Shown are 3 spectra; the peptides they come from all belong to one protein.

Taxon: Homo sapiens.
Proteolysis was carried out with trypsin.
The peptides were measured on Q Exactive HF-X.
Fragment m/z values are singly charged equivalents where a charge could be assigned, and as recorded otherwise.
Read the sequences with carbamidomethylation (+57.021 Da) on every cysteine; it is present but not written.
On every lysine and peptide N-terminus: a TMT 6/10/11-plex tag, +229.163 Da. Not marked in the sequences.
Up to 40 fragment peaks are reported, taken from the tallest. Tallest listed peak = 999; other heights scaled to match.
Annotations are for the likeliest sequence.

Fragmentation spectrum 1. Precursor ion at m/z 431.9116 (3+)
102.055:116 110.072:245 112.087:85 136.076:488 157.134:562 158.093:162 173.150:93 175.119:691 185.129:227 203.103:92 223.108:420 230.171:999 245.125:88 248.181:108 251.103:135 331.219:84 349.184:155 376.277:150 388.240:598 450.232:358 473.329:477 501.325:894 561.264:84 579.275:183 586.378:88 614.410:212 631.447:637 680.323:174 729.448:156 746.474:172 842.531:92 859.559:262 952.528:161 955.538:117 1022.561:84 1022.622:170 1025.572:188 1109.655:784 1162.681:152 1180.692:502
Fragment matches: y1 at 175.12 | y3 at 349.18 | y4 at 450.23 | y5 at 579.28 | y6 at 680.32 | b1 at 331.22 | b2 at 388.24 | b3 at 501.33 | b4 at 614.41 | y1-NH3 at 158.09 | y2-NH3 at 245.13 | y5-H2O at 561.26 | a3 at 473.33 | imm E at 102.06 | imm R-NH3 at 112.09 | intact tag at 230.17
Potential peptides: {"TGLLTETSSR": "very strong, 99%"}

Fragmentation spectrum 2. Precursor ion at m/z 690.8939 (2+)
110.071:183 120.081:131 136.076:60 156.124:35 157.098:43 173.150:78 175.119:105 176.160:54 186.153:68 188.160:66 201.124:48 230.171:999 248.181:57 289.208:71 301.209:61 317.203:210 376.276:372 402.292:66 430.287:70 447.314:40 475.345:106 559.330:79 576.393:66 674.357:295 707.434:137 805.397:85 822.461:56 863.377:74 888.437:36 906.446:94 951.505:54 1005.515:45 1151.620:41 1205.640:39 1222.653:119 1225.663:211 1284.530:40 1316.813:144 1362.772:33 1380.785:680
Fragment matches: y1 at 376.28 | y2 at 475.35 | y3 at 576.39 | y4 at 707.43 | y5 at 822.46 | y6 at 951.51 | b1 at 317.20 | b2 at 430.29 | b3 at 559.33 | b4 at 674.36 | b5 at 805.40 | b6 at 906.45 | b7 at 1005.52 | b6-H2O at 888.44 | a1 at 289.21 | a2 at 402.29 | p at 1380.79 | intact tag at 230.17
Potential peptides: {"SIEDMTVK": "very strong, 99%"}

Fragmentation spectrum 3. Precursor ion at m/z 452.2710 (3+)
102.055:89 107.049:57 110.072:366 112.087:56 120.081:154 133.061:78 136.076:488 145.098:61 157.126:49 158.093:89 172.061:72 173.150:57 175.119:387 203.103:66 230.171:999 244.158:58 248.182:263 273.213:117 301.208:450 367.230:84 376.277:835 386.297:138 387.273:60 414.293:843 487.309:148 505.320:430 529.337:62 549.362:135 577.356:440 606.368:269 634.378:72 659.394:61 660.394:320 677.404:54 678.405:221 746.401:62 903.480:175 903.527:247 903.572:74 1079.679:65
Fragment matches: y1 at 376.28 | y2 at 505.32 | y3 at 606.37 | y4 at 677.40 | b1 at 301.21 | b2 at 414.29 | b3 at 577.36 | b4 at 678.41 | y2-H2O at 487.31 | y2-H2O^2 at 244.16 | y4-H2O at 659.39 | b4-H2O at 660.39 | a1 at 273.21 | a2 at 386.30 | a3 at 549.36 | imm E at 102.06 | imm Y at 136.08 | intact tag at 230.17
Potential peptides: {"ALYTATEK": "very strong, 99%"}

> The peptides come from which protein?
CAP-Gly domain-containing linker protein 1 (CLIP1, P30622).

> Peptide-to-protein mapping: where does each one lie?
TGLLTETSSR (333-342), ALYTATEK (590-597), SIEDMTVK (978-985).

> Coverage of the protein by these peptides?
Sequence coverage: 26/1438 residues, 2%.